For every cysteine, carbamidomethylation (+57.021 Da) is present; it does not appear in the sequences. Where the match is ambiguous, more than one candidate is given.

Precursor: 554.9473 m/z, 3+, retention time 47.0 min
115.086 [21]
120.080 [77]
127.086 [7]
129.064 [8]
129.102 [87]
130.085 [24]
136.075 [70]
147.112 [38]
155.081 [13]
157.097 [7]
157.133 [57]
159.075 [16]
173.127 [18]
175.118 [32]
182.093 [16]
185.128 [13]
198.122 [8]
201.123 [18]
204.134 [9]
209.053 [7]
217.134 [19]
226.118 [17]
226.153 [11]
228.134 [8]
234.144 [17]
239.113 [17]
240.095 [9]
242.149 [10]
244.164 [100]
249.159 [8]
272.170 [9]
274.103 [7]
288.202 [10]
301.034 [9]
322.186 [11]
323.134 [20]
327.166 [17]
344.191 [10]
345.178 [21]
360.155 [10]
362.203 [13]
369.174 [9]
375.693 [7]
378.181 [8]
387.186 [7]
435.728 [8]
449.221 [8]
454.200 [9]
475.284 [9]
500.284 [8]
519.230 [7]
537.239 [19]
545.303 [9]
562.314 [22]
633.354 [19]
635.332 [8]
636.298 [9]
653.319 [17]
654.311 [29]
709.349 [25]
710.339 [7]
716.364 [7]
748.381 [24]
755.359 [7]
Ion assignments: 147.112 (y1); 234.144 (y2); 362.203 (y3); 475.284 (y4); 562.314 (y5); 633.354 (y6); 748.381 (y7); 129.102 (y1-H2O); 130.085 (y1-NH3); 344.191 (y3-H2O); 345.178 (y3-NH3); 182.093 (b2-H2O); 653.319 (b6-H2O); 654.311 (b6-NH3); 327.166 (b6-H2O²⁺); 375.693 (b7-H2O²⁺); 449.221 (b8-H2O²⁺); 274.103 (internal-DAS); 360.155 (internal-DPF); 387.186 (internal-DASL); 120.080 (imm. F)
Best candidate: QALKDDPFDASLQSK
Certainty: confident
Mods: none
Molecular formula: C72H115N19O26
Monoisotopic mass: 1661.8261 Da
Mass error: -3.6 ppm
Share of listed intensity explained: 41%
Bond coverage: 7 of 14
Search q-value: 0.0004
Measured neutral mass: 1661.820 Da
Stretches of unproven order: Q1-F8

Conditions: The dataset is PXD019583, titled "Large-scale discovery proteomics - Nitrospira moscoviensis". The biological source of the sample is Nitrospira moscoviensis. Recorded for this sample: run type: fraction series; strain: M-1; genome: NZ_CP011801.1; material: cells; medium: NOB mineral salts medium with nitrite; setting: membrane bioreactor, steady state; extract: soluble protein fraction, high pH reversed-phase fractionated; fraction: high pH fraction 3. The digesting enzyme was trypsin. Mass spectrometer used: Q Exactive.